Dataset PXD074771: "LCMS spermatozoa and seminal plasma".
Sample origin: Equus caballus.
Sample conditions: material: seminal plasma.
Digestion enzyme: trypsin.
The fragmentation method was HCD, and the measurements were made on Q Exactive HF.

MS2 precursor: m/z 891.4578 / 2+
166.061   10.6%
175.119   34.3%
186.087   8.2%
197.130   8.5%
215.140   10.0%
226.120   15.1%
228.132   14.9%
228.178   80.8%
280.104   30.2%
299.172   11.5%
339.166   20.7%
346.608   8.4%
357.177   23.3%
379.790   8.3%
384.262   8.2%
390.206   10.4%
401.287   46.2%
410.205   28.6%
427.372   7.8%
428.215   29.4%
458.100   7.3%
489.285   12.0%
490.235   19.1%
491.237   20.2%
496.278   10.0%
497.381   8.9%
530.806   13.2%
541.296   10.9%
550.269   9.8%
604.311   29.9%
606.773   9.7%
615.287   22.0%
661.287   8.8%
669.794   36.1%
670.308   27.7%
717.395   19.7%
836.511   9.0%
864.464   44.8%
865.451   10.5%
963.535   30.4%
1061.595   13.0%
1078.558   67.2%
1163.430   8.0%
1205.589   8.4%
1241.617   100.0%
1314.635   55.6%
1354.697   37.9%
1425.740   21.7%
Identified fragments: y1 +R 175.119, y3 +SQ 390.206, y4 +V 489.285, y5 +D 604.311, y6 +L 717.395, y7 +F 864.464, y8 +V 963.535, y9 +D 1078.558, y10 +Y 1241.617, y11 +L 1354.697, y12 +A 1425.740, b3 +ELN 357.177, b4 +A 428.215, b5 +L 541.296, b3-H2O 339.166, b4-H2O 410.205, a2 215.140, int. NA 186.087, int. LNA 299.172
Peptide: ELNALYDVFLDVSQR
Estimated probability: 99%
Elemental formula: C80H124N20O26
Theoretical neutral mass: 1780.8996 Da
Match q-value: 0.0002
Protein's organism: Equus caballus